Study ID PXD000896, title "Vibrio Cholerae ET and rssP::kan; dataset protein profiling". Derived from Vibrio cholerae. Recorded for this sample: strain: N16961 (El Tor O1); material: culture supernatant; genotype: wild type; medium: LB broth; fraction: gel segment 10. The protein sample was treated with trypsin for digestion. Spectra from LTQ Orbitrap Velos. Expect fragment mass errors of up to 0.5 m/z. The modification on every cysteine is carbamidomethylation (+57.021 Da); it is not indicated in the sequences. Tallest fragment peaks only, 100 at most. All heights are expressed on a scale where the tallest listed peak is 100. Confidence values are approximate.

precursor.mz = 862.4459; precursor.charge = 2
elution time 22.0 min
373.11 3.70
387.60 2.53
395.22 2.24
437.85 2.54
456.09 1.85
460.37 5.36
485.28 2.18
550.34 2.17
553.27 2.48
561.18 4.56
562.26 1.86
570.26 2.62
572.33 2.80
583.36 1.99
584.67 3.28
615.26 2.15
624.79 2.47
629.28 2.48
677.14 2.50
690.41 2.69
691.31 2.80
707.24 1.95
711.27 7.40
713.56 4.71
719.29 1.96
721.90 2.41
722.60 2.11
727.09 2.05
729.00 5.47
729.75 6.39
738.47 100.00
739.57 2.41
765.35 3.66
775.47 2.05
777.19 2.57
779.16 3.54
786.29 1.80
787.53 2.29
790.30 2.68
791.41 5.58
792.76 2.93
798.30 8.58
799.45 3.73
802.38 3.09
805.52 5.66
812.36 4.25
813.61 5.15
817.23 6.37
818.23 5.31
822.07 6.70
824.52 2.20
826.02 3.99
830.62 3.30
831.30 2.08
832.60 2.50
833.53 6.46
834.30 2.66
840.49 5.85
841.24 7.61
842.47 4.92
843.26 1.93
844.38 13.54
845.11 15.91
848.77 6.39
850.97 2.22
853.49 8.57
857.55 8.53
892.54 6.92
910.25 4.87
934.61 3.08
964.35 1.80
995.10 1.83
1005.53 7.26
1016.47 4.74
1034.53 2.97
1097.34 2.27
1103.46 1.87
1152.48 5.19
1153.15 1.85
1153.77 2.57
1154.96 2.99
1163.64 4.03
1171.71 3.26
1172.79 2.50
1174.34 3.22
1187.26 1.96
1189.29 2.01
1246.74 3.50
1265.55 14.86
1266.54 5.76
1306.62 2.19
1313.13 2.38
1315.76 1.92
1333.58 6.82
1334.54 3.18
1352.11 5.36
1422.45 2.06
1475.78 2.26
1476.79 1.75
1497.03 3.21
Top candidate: FTPILM[Oxidation]LTTETSPEK (0.99)
Modifications: oxidation on M6
Calculated mass: 1722.8750 Da
Error: +1.3 ppm
Matched intensity: 36%
Bond coverage: 9 of 14
Interpreted peaks: 460.37 (y4); 690.41 (y6); 791.41 (y7); 892.54 (y8); 1005.53 (y9); 1265.55 (y11); 1475.78 (y13); 738.47 (y13^2); 572.33 (b5); 832.60 (b7); 1034.53 (b9); 1163.64 (b10); 1246.74 (b11-H2O); 853.49 (precursor-H2O^2); 1266.54 (y11+i); 1476.79 (y13+i)